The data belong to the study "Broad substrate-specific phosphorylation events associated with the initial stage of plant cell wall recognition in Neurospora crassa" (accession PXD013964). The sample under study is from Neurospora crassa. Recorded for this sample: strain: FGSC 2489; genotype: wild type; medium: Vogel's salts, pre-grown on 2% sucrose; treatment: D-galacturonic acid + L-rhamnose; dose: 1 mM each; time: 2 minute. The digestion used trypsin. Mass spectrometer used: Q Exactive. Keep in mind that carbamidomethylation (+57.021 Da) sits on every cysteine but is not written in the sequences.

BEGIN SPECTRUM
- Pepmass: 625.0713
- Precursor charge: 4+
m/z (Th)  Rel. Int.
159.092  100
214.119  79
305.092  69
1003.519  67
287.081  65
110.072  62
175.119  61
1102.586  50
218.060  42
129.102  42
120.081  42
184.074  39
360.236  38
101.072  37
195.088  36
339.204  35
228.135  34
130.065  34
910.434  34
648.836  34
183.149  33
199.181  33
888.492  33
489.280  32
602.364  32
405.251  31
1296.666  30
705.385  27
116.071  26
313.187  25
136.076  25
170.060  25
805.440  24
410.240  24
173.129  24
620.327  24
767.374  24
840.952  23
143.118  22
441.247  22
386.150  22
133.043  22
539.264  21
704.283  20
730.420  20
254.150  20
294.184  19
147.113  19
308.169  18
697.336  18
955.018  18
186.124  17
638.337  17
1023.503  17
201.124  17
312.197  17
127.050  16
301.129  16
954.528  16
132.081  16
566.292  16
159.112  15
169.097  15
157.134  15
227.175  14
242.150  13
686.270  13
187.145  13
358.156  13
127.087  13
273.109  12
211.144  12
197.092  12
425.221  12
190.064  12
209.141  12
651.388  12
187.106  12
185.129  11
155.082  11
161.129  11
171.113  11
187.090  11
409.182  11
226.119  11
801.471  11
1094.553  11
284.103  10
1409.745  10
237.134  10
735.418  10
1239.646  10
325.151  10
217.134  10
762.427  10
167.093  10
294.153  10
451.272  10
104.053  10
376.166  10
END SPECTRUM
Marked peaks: 101.07 immonium Q, 110.07 immonium H, 133.04 a1, 143.12 internal-GL-CO, 157.13 internal-LA-CO, 159.09 immonium W, 159.11 internal-SV-CO, 167.09 internal-GH-CO, 169.10 internal-SV-H2O, 171.11 internal-GL, 173.13 internal-SI-CO, 175.12 y1, 185.13 internal-LA, 186.12 internal-GK, 187.11 internal-SV, 190.06 a2, 195.09 internal-GH, 199.18 internal-II-CO, 201.12 internal-SI, 209.14 internal-HV-CO, 218.06 b2, 227.18 internal-II, 228.14 internal-GGL, 237.13 internal-HV, 242.15 internal-QL, 287.08 b3-H2O, 301.13 internal-WGG, 305.09 b3, 313.19 internal-AQL, 360.24 y3, 386.15 b4-H2O, 409.18 internal-GHVD, 489.28 y4, 602.36 y5, 620.33 y11++, 648.84 y12++, 686.27 b7-H2O, 704.28 b7, 705.39 y13++, 730.42 y6, 805.44 y15++, 840.95 y16++, 888.49 y8, 954.53 y19++, 1003.52 y9, 1102.59 y10, 1239.65 y11, 1296.67 y12, 1409.75 y13
Top candidate: CGSVWGGLASIIGHVDSAQLEGKR (confident, 99%)
Formula: C107H173N33O34S
Intensity explained: 58%
Bonds covered: 17 of 23
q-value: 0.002
Species: Neurospora crassa
Precursor neutral mass: 2496.256 Da
Specificity: one end was not made by the enzyme
Order not shown by the fragments: C1-G2, V4-W5, S10-I11, S17-A18, G22-K23